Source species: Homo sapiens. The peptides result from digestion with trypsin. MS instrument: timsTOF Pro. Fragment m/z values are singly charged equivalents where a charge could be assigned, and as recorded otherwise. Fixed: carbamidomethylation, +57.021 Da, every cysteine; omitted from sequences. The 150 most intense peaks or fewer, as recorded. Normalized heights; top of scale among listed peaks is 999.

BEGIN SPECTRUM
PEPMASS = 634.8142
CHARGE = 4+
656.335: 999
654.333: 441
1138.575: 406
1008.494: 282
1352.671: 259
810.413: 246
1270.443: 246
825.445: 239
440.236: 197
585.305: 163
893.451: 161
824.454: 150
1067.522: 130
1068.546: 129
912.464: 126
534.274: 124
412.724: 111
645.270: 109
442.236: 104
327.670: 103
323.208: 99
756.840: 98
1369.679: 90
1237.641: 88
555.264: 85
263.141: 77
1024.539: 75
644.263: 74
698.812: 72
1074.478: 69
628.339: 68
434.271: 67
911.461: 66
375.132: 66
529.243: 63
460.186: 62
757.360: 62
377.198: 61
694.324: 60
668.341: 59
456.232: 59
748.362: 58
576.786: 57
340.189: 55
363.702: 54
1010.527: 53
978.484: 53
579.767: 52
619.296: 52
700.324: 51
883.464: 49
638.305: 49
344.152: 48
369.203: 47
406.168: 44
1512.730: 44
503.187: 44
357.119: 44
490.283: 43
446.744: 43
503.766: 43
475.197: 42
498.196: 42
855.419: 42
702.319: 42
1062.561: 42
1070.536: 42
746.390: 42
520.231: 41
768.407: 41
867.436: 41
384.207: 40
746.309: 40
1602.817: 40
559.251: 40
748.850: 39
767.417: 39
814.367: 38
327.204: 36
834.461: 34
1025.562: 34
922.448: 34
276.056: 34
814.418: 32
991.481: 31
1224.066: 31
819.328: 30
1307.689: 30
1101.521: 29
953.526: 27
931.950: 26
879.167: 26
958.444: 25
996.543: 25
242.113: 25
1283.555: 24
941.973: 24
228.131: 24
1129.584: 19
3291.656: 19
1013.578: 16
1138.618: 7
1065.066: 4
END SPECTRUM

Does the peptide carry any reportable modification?
Yes, list deamidation on N20.

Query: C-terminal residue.
Residue: arginine (R).

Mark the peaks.
327.670 [y6++]; 375.132 [internal CDV]; 377.198 [b7++]; 384.207 [y7++]; 412.724 [y8++]; 440.236 [y4+]; 456.232 [b9++]; 503.766 [b10-H2O++]; 529.243 [internal PGTLC]; 534.274 [y10++]; 555.264 [y5+]; 585.305 [b5+]; 628.339 [a6+]; 654.333 [y6+]; 656.335 [b6+]; 767.417 [y7+]; 810.413 [b8+]; 855.419 [y16-NH3++]; 883.464 [a9+]; 893.451 [b9-H2O+]; 911.461 [b9+]; 931.950 [y18-H2O++]; 941.973 [b18++]; 991.481 [b19++]; 996.543 [a10+]; 1010.527 [y9+]; 1024.539 [b10+]; 1138.575 [y11+]; 1237.641 [y12+]; 1352.671 [y13+]

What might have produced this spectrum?
VDRDVAPGTLCDVAGWGIVN[Deamidated]HAGR
Confidence in the match: very strong
Runners-up: -

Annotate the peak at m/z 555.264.
The peak at m/z 555.264 comes from y5+, that is, the last 5 residues (NHAGR), charge 1+.